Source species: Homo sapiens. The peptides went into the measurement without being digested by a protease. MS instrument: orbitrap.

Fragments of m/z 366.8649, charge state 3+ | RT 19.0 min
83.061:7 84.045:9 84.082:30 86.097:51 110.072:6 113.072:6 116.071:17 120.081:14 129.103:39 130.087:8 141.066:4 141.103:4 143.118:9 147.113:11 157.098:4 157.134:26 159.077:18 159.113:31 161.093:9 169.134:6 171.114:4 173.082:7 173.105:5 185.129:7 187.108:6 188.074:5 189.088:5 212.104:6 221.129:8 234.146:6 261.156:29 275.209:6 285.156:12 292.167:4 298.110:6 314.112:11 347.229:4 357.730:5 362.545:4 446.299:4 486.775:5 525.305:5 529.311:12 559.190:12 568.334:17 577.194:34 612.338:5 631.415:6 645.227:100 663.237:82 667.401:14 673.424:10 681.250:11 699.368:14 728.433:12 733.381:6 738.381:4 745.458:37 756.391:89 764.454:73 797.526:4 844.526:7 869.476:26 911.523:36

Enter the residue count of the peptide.
It contains 11 residues.

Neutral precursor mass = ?
1097.573 Da, calculated as (m/z − 1.00728) × 3.

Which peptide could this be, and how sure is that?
{"ASALGSSSYKK": "confident"}

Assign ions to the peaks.
756.391 y7, 86.097 imm(L/I), 129.103 y1-H2O, 84.082 imm(K-NH3), 869.476 y8, 159.077 b2, 699.368 y6, 147.113 y1, 130.087 y1-NH3, 212.104 b3-H2O, 275.209 y2, 612.338 y5, 525.305 y4, 141.066 b2-H2O, 738.381 y7-H2O

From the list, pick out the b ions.
b2.

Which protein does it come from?
Probable RNA-binding protein 19 (RBM19, Q9Y4C8), residues 488 to 498.